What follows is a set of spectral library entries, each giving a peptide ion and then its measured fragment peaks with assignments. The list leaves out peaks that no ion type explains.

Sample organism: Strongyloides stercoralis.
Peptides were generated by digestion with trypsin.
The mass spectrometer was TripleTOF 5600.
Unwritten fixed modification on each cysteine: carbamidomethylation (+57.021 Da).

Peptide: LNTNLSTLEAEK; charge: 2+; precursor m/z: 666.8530
<peaks>
(777.400,1.00) "y7";
(1105.579,0.75) "y10";
(1332.707,0.67) "p";
(890.478,0.33) "y8";
(228.135,0.27) "b2";
(1004.521,0.25) "y9";
(690.367,0.22) "y6";
(476.233,0.17) "y4";
(347.194,0.16) "y3";
(329.183,0.12) "b3";
(556.308,0.12) "b5";
(589.330,0.10) "y5";
(443.222,0.10) "b4";
(216.098,0.09) "int(NT)";
(211.107,0.09) "b2-17";
(426.198,0.08) "b4-17";
(1219.620,0.07) "y11";
(539.284,0.07) "b5-17";
(276.155,0.06) "y2";
(311.172,0.05) "b3-18";
(1087.568,0.05) "y10-18";
(458.225,0.05) "y4-18";
(200.140,0.05) "a2"
</peaks>
ID confidence: confident

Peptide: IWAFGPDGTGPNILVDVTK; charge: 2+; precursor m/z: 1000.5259
<peaks>
(1425.754,1.00) "y14";
(1482.778,0.92) "y15";
(371.206,0.81) "b3";
(300.173,0.70) "b2";
(674.417,0.62) "y6";
(462.261,0.42) "y4";
(1055.617,0.36) "y10";
(1629.836,0.36) "y16";
(998.573,0.35) "y9";
(272.176,0.29) "a2";
(1700.868,0.26) "y17";
(248.161,0.22) "y2";
(575.290,0.22) "b5";
(1213.682,0.21) "y12";
(1326.626,0.21) "b13";
(417.177,0.19) "int(FGPD)";
(945.431,0.17) "b9";
(462.210,0.16) "int(WAFG)"
</peaks>
ID confidence: confident